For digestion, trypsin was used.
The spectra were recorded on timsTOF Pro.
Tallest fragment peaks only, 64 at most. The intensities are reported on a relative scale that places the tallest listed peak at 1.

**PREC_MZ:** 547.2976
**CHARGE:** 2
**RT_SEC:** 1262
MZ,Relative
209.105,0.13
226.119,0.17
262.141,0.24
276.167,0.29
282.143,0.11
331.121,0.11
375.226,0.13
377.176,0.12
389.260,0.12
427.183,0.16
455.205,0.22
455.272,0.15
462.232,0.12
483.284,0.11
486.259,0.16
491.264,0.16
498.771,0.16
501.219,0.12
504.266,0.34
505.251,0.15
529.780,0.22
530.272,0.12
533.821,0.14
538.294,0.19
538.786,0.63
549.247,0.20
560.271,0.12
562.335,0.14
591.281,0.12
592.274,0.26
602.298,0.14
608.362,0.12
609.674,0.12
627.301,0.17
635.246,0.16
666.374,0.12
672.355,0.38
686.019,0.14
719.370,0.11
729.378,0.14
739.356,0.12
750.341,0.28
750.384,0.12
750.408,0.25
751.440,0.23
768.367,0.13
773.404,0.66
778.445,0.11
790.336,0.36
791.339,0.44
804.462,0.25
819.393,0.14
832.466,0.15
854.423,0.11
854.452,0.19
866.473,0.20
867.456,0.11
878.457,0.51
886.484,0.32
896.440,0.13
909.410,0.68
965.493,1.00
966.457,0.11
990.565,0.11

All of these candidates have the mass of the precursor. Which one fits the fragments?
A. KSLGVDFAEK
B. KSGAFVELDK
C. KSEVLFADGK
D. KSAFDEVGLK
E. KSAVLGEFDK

Answer: B, KSGAFVELDK.

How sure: 0.99
Fragment matches: {"y2": 262.141, "y3": 375.226, "y4-H2O": 486.259, "b5": 491.264, "y4": 504.266, "prec-H2O^2": 538.294, "prec-NH3^2": 538.786, "b7": 719.370, "y6": 750.408, "a8": 804.462, "b8": 832.466, "y8": 878.457, "y9": 965.493}